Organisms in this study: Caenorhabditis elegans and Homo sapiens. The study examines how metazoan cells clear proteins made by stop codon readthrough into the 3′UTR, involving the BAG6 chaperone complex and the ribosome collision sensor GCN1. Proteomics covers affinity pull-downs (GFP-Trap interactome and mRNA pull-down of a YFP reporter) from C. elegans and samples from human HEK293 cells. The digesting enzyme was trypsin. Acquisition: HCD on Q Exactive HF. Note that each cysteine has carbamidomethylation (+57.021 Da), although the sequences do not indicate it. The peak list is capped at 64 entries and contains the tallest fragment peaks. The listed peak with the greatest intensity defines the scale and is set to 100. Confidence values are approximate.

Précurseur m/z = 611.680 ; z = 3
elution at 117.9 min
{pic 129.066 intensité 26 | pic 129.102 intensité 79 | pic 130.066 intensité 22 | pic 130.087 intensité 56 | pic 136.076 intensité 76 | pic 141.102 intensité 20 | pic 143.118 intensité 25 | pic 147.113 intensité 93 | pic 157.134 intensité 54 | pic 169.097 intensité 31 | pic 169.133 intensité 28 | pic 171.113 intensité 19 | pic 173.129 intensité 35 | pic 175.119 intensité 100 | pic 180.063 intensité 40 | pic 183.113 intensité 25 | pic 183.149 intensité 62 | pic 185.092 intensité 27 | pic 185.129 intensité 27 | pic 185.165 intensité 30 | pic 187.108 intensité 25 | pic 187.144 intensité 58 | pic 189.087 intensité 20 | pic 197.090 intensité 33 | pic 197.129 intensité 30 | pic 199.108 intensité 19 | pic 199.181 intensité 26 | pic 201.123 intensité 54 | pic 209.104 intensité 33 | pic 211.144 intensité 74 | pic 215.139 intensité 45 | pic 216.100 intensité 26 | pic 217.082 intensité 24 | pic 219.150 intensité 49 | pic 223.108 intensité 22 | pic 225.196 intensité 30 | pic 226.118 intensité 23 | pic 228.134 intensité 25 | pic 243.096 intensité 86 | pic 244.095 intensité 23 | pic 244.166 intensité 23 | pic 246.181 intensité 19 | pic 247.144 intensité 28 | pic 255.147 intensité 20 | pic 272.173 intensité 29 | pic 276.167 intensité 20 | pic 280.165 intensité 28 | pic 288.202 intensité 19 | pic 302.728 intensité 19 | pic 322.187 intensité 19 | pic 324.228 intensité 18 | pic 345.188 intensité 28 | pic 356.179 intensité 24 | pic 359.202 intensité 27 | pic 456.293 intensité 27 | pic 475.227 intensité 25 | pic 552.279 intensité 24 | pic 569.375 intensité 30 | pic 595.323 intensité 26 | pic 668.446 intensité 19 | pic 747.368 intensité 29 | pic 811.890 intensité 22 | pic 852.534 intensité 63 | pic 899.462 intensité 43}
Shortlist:
1. AHLETLSQTPSVIALPR | 0.99
PTMs: none; Formula: C81H137N23O25; Backbone bonds with an ion: 10 of 16; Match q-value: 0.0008; Taxon: Caenorhabditis elegans; Residues whose order the peaks leave open: A1-H2, L6-T9, P10-S11, A14-L15
Peak annotations: {"175.119": "y1", "209.104": "b2", "226.118": "b4++", "255.147": "y2-NH3", "272.173": "y2", "322.187": "b3", "456.293": "y4", "552.279": "b5", "569.375": "y5", "668.446": "y6", "852.534": "y8"}